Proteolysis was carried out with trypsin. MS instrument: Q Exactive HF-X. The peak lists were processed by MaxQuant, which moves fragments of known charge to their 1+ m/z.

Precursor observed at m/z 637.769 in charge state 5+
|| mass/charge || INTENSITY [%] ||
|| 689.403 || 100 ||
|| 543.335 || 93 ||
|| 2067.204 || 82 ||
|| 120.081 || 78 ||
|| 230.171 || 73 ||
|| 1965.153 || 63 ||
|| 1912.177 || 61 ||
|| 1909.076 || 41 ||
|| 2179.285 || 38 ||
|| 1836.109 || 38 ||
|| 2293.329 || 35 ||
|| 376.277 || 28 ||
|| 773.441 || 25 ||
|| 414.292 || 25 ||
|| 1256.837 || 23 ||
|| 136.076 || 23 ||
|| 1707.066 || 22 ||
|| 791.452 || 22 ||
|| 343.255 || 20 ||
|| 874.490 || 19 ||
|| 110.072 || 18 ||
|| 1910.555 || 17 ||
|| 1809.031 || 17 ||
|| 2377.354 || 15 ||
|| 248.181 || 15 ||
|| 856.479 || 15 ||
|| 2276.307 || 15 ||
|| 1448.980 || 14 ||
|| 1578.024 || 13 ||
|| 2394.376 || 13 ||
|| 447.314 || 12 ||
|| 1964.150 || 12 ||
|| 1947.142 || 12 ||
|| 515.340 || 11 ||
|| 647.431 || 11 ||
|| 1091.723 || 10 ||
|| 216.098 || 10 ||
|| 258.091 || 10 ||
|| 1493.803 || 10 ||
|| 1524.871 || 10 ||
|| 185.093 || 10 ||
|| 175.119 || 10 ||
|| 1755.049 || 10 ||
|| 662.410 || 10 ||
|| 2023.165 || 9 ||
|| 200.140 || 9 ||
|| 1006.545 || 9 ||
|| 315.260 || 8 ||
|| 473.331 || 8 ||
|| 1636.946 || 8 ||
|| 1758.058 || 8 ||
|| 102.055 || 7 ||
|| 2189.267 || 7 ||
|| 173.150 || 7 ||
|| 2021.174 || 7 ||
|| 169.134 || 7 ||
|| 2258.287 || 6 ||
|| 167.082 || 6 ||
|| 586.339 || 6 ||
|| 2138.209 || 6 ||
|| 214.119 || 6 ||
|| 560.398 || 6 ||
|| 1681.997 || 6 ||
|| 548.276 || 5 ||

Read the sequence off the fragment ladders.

The precursor at m/z 637.769, charge 5+, has a neutral mass of 3183.809 Da.

y series | from C-terminus | start H2O + H+ (19.018):
y1 376.277: +357.259 = K(+229.16)
y2 447.314: +71.037 = A
y3 560.398: +113.084 = L/I
y4 647.431: +87.033 = S
y6 1091.723: +444.292 = a gap, perhaps K(+229.16) + S
y7 1448.980: +357.257 = K(+229.16)
y8 1578.024: +129.044 = E
y9 1707.066: +129.042 = E
y10 1836.109: +129.043 = E
y11 1965.153: +129.044 = E
y13 2179.285: +214.132 = a gap, perhaps L/I + T
y14 2293.329: +114.044 = N
y15 2394.376: +101.047 = T
How far from the last y ion to MH+? 790.44 = an unassigned stretch

b series | from N-terminus | start H+ (1.007):
b1 343.255: +342.248 = L/I with the terminal +229.16
b2 414.292: +71.037 = A
b3 543.335: +129.043 = E
b5 791.452: +248.117 = a gap, perhaps F + T
b7 1006.545: +215.093 = a gap, perhaps N + T, or Q + S

These singly charged ions give only part of the sequence: [TMT6plex]-LAE{248.117}TN{214.132}EEEEK[TMT6plex]{444.292}SLAK[TMT6plex]. Any L could be I.

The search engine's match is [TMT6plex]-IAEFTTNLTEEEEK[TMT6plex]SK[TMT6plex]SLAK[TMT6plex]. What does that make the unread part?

248.117: FT, 248.116 by calculation
214.132: LT, 214.132 by calculation
444.292: SK[TMT6plex], 444.290 by calculation
Its calculated mass is 3183.805 Da, and the precursor gives 3183.809.

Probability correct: 99%
Fragment assignments:
376.277 → y(1)
447.314 → y(2)
560.398 → y(3)
647.431 → y(4)
1091.723 → y(6)
1448.980 → y(7)
1578.024 → y(8)
1707.066 → y(9)
1836.109 → y(10)
1965.153 → y(11)
689.403 → y(12)^3+
2179.285 → y(13)
2293.329 → y(14)
2394.376 → y(15)
343.255 → b(1)
414.292 → b(2)
543.335 → b(3)
791.452 → b(5)
1006.545 → b(7)
1947.142 → y(11)-H2O
2276.307 → y(14)-NH3
2377.354 → y(15)-NH3
773.441 → b(5)-H2O
874.490 → b(6)-H2O
315.260 → a(1)
515.340 → a(3)
216.098 → internal TN
102.055 → immonium E
120.081 → immonium F
230.171 → whole tag